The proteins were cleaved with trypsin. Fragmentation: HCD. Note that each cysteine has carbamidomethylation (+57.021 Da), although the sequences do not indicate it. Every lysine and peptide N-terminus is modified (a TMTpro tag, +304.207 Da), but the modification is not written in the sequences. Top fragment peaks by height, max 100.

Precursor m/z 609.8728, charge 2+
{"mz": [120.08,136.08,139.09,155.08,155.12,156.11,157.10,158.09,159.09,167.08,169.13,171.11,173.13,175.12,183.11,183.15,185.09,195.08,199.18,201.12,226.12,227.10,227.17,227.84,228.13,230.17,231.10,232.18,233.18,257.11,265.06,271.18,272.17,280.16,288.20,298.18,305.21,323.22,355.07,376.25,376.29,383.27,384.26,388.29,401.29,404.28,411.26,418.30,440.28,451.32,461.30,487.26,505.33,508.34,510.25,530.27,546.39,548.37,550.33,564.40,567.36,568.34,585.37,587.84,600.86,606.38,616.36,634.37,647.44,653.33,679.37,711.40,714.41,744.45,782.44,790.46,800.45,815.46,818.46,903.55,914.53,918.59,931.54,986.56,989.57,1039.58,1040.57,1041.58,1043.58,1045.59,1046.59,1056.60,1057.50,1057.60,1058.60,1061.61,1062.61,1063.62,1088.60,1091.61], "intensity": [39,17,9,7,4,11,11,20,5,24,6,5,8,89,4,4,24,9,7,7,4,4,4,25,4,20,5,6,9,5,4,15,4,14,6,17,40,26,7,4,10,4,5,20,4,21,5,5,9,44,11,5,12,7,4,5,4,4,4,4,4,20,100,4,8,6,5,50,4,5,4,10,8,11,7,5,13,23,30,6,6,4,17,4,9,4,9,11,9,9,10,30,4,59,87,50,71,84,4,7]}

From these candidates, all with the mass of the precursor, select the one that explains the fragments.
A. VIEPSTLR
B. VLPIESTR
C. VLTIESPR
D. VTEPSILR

Best fit: D

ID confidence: 99%
Assignments:
y1 175.12
y2 288.20
y3 401.29
y5 585.37
y6 714.41
y7 815.46
b1 404.28
b2 505.33
b3 634.37
b5 818.46
b6 931.54
y1-NH3 158.09
y2-NH3 271.18
y3-NH3 384.26
y5-H2O 567.36
y5-NH3 568.34
b3-H2O 616.36
b5-H2O 800.45
a1 376.29
a3 606.38
a5 790.46
a6 903.55
p-H2O 2+ 600.86
int PSI-H2O 280.16
int PSI 298.18
int PSIL 411.26
cleaved tag 305.21